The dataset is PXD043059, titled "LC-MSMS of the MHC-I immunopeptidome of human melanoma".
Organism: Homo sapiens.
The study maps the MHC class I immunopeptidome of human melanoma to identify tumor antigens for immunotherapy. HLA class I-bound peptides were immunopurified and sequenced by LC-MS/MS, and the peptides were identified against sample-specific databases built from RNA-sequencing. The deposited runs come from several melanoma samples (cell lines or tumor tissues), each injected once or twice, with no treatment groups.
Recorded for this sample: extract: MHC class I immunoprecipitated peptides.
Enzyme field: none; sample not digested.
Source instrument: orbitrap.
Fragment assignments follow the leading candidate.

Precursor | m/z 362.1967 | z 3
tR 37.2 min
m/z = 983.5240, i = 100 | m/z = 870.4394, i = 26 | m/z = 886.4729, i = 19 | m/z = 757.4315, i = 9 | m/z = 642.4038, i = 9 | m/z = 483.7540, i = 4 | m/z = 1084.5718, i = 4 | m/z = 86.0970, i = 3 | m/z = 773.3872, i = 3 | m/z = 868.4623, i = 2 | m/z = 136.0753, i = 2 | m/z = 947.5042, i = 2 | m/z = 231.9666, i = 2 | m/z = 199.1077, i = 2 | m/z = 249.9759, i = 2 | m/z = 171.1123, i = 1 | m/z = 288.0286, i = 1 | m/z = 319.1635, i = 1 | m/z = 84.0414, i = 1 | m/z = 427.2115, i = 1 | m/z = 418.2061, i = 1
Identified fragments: 642.4038 y_5, 757.4315 y_6, 886.4729 y_7, 983.5240 y_8, 199.1077 b_2, 868.4623 y_7-H2O, 483.7540 y_8-NH3++, 418.2061 b_7-NH3++, 171.1123 a_2, 1084.5718 precursor, 86.0970 imm L/I
Leading candidate: TPEDRRPTL
Match probability: 99%
Mods: none
Formula: C45H77N15O16
Calculated monoisotopic mass: 1083.5673 Da
Error: +0.9 ppm
Intensity explained: 79%
Source protein: Tensin-1 (TNS1, Q9HBL0)
Position in protein: 1432-1440
Protein's organism: Homo sapiens
Order not shown by the fragments: R5-L9